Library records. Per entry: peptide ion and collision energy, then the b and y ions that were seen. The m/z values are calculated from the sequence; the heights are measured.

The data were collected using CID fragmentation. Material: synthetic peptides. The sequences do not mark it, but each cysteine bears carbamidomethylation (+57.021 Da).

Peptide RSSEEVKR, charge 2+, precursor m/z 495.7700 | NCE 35
175.119 ... 45% y_1
244.140 ... 5% b_2
303.214 ... 4% y_2
331.172 ... 4% b_3
374.203 ... 5% y_6²⁺
402.282 ... 25% y_3
408.714 ... 9% b_7²⁺
417.719 ... 15% y_7²⁺
460.215 ... 29% b_4
531.325 ... 18% y_4
589.258 ... 35% b_5
660.367 ... 7% y_5
688.326 ... 13% b_6
747.400 ... 15% y_6
816.421 ... 100% b_7
834.432 ... 16% y_7

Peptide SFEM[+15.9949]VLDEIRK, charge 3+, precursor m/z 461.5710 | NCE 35
235.108 ... 7% b_2
273.174 ... 1% y_4²⁺
436.764 ... 1% y_7²⁺
510.281 ... 5% y_8²⁺
511.186 ... 3% b_4
574.803 ... 100% y_9²⁺
648.337 ... 4% y_10²⁺
660.367 ... 1% y_5

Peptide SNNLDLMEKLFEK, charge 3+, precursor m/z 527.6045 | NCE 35
202.082 ... 9% b_2
268.658 ... 2% y_4²⁺
316.125 ... 2% b_3
332.705 ... 3% y_5²⁺
397.226 ... 4% y_6²⁺
423.224 ... 5% y_3
429.209 ... 4% b_4
462.747 ... 11% y_7²⁺
519.289 ... 17% y_8²⁺
536.308 ... 3% y_4
544.236 ... 1% b_5
576.802 ... 18% y_9²⁺
633.344 ... 32% y_10²⁺
653.329 ... 3% b_11²⁺
664.403 ... 2% y_5
690.366 ... 100% y_11²⁺
717.850 ... 2% b_12²⁺
747.387 ... 9% y_12²⁺
793.445 ... 3% y_6
917.403 ... 1% b_8
924.486 ... 2% y_7

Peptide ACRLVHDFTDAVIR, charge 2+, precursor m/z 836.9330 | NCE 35
288.203 ... 3% y_2
387.271 ... 3% y_3
388.176 ... 5% b_3
411.229 ... 3% y_7²⁺
426.711 ... 3% b_7²⁺
458.309 ... 71% y_4
468.743 ... 4% y_8²⁺
500.245 ... 4% b_8²⁺
501.260 ... 4% b_4
537.272 ... 7% y_9²⁺
573.336 ... 9% y_5
586.807 ... 3% y_10²⁺
600.329 ... 9% b_5
608.282 ... 13% b_10²⁺
643.801 ... 28% b_11²⁺
674.383 ... 5% y_6
693.335 ... 28% b_12²⁺
721.399 ... 13% y_12²⁺
737.388 ... 16% b_6
749.877 ... 13% b_13²⁺
801.414 ... 28% y_13²⁺
821.452 ... 100% y_7
852.414 ... 87% b_7
936.479 ... 15% y_8
999.483 ... 4% b_8
1073.537 ... 15% y_9
1100.531 ... 1% b_9
1172.606 ... 11% y_10
1215.557 ... 92% b_10
1285.690 ... 11% y_11
1286.595 ... 12% b_11
1385.663 ... 7% b_12
1498.747 ... 15% b_13

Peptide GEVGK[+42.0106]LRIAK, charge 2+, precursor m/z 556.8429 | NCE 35
187.071 ... 6% b_2
218.150 ... 6% y_2
286.140 ... 2% b_3
331.234 ... 6% y_3
343.161 ... 1% b_4
385.766 ... 2% y_6²⁺
391.730 ... 2% b_7²⁺
414.277 ... 21% y_7²⁺
448.272 ... 1% b_8²⁺
463.811 ... 100% y_8²⁺
483.790 ... 5% b_9²⁺
487.335 ... 14% y_4
513.267 ... 5% b_5
528.332 ... 2% y_9²⁺
600.419 ... 24% y_5
626.351 ... 2% b_6
770.525 ... 7% y_6
782.452 ... 14% b_7
827.546 ... 37% y_7
895.536 ... 16% b_8
926.615 ... 9% y_8
966.573 ... 37% b_9

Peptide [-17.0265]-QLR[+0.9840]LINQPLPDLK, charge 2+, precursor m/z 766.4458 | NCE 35
260.197 ... 29% y_2
341.710 ... 1% y_6²⁺
375.224 ... 2% y_3
382.208 ... 16% b_3
472.277 ... 100% y_4
474.269 ... 6% b_8²⁺
495.293 ... 27% b_4
519.303 ... 3% y_9²⁺
530.811 ... 4% b_9²⁺
575.845 ... 2% y_10²⁺
579.338 ... 2% b_10²⁺
585.361 ... 4% y_5
608.377 ... 32% b_5
654.388 ... 6% y_11²⁺
682.413 ... 75% y_6
693.393 ... 2% b_12²⁺
710.930 ... 2% y_12²⁺
722.420 ... 81% b_6
810.472 ... 18% y_7
850.478 ... 61% b_7
924.515 ... 48% y_8
947.531 ... 3% b_8
1037.599 ... 21% y_9
1060.615 ... 77% b_9
1150.683 ... 10% y_10
1157.668 ... 4% b_10
1272.695 ... 56% b_11
1385.779 ... 13% b_12

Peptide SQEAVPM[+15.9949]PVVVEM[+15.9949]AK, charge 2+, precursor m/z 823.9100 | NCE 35
345.140 ... 2% b_3
416.178 ... 5% b_4
494.228 ... 1% y_4
515.246 ... 19% b_5
566.791 ... 5% y_10²⁺
593.296 ... 5% y_5
616.325 ... 2% y_11²⁺
692.365 ... 3% y_6
716.365 ... 2% y_13²⁺
759.334 ... 5% b_7
780.394 ... 12% y_14²⁺
791.433 ... 7% y_7
888.486 ... 4% y_8
955.455 ... 2% b_9
1054.524 ... 5% b_10
1132.574 ... 100% y_10
1153.592 ... 2% b_11
1231.642 ... 5% y_11
1302.680 ... 2% y_12

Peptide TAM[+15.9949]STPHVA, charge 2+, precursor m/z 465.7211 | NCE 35
173.092 ... 14% b_2
189.123 ... 3% y_2
320.127 ... 5% b_3
326.182 ... 4% y_3
371.663 ... 7% b_7²⁺
379.679 ... 100% y_7²⁺
407.159 ... 10% b_4
415.197 ... 14% y_8²⁺
421.197 ... 34% b_8²⁺
423.235 ... 33% y_4
508.207 ... 8% b_5
524.283 ... 8% y_5
611.315 ... 35% y_6
742.319 ... 4% b_7
758.350 ... 46% y_7
829.387 ... 1% y_8